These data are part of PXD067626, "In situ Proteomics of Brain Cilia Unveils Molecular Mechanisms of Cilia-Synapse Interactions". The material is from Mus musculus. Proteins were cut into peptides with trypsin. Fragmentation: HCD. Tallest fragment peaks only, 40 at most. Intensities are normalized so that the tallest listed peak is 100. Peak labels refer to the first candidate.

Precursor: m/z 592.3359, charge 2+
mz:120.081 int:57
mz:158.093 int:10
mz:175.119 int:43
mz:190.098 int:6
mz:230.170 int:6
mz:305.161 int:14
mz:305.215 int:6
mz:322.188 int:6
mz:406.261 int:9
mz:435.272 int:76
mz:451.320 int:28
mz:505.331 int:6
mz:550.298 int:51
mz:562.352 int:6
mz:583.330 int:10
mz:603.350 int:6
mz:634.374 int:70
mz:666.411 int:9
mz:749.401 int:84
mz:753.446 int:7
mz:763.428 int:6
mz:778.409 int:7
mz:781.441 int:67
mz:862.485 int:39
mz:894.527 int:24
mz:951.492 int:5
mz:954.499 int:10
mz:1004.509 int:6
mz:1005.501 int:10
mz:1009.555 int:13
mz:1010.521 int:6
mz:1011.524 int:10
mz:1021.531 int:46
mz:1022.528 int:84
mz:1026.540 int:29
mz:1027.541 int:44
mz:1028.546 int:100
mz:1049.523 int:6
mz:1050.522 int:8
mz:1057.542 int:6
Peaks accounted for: 175.119 [y(1)+], 322.188 [y(2)+], 435.272 [y(3)+], 550.298 [y(4)+], 778.409 [y(6)+], 406.261 [b(1)+], 634.374 [b(3)+], 749.401 [b(4)+], 862.485 [b(5)+], 1009.555 [b(6)+], 158.093 [y(1)-NH3+], 305.161 [y(2)-NH3+], 583.330 [p-H2O++], 120.081 [imm. F], 305.215 [tag ion]
Possible identities:
* [+304.2071]-TLDDLFR [98%]
PTMs: a TMTpro tag on the N-terminus; Calculated mass: 1182.6569 Da; Bonds covered: 5 of 6; Protein's organism: Mus musculus; Neutral mass: 1182.657 Da; Cleavage: one end was not made by the enzyme; Order taken from the database: L2-D3